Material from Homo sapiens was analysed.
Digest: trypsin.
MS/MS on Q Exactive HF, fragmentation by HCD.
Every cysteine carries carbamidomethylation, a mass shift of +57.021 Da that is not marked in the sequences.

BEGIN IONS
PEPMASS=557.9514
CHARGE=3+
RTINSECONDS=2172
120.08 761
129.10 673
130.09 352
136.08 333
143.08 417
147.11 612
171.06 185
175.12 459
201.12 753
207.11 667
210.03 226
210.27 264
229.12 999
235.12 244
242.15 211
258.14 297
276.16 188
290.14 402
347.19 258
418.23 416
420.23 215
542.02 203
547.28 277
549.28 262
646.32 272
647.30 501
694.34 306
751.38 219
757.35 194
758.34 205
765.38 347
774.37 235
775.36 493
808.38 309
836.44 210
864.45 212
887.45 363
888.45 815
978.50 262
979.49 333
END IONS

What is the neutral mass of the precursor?
Mass (neutral) 1670.832 Da, computed as (m/z − 1.00728) × 3.

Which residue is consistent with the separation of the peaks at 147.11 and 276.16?
Observed difference: 129.05. Matching residue: glutamine (Q) with deamidation. Residue mass: 129.04.

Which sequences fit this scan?
AATSRYTLNFEAAQ[+0.9840]K
Assignment confidence: firm

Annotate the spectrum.
147.11 (y1); 276.16 (y2); 347.19 (y3); 418.23 (y4); 547.28 (y5); 694.34 (y6); 808.38 (y7); 765.38 (y13^2); 143.08 (b2); 751.38 (b7); 864.45 (b8); 978.50 (b9); 129.10 (y1-H2O); 130.09 (y1-NH3); 258.14 (y2-H2O); 120.08 (imm F); 136.08 (imm Y)

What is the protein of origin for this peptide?
Versican core protein (VCAN, P13611), residues 156 to 170.

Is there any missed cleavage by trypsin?
The chain stayed uncut after R5, which makes 1.

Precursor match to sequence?
The mass error is +3.6 ppm, as the calculated m/z is 557.9494.